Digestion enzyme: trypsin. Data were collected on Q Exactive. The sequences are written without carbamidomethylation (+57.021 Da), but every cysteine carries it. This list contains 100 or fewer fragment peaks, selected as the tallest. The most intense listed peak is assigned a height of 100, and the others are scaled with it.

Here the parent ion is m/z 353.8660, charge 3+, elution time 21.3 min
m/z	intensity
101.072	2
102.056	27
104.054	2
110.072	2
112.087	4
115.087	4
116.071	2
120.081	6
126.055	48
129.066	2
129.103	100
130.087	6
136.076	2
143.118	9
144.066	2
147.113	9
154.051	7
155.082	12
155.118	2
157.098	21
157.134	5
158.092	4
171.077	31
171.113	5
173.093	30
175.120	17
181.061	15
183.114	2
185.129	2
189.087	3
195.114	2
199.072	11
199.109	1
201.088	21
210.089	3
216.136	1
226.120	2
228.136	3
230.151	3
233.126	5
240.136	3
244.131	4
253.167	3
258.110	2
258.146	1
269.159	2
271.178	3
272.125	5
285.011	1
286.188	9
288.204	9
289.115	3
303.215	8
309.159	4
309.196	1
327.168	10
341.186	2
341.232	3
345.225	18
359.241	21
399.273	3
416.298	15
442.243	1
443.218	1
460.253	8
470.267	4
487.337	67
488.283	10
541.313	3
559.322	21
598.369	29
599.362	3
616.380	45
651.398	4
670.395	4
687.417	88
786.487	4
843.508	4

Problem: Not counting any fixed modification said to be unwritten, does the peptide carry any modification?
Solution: Negative.

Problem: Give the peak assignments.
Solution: y1 +K at 147.11, y2 +R at 303.22, y3 +I at 416.30, y4 +A at 487.34, y5 +E at 616.38, y6 +A at 687.42, y7 +V at 786.49, y8 +G at 843.51, y1-H2O at 129.10, y1-NH3 at 130.09, y2-NH3 at 286.19, y3-NH3 at 399.27, y5-H2O at 598.37, y6-NH3 at 670.40, b2-H2O at 199.07, a1 at 102.06, a2 at 189.09, SGV-H2O internal at 226.12, GVA internal at 228.14, SGV internal at 244.13, AEA internal at 272.13, AIR internal at 341.23, Imm-R-NH3 at 112.09

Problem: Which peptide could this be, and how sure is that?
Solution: ESGVAEAIRK, 99%